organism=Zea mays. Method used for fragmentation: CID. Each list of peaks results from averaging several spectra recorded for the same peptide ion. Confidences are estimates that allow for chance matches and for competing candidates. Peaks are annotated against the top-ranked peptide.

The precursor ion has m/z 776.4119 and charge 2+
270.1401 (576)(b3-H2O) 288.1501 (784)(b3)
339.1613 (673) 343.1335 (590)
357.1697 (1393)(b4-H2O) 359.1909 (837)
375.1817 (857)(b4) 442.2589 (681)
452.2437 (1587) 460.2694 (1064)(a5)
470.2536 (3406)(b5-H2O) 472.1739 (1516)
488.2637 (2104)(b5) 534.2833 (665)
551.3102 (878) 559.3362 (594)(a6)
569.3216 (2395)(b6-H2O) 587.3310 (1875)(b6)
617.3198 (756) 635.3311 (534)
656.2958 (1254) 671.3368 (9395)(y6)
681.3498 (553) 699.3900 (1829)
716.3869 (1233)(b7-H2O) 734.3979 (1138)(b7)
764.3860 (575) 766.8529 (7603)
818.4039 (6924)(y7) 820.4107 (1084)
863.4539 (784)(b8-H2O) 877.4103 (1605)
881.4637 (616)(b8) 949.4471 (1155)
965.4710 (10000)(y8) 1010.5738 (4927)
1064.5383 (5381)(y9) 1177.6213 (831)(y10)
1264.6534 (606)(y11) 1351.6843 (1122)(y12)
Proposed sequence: TVSSLVFFPQSSPR, 99%
PTMs: none
Calculated mass: 1550.8093 Da
Intensity explained: 64%
Backbone bonds with an ion: 7 of 13
Stretches of unproven order: T1-V2, P9-R14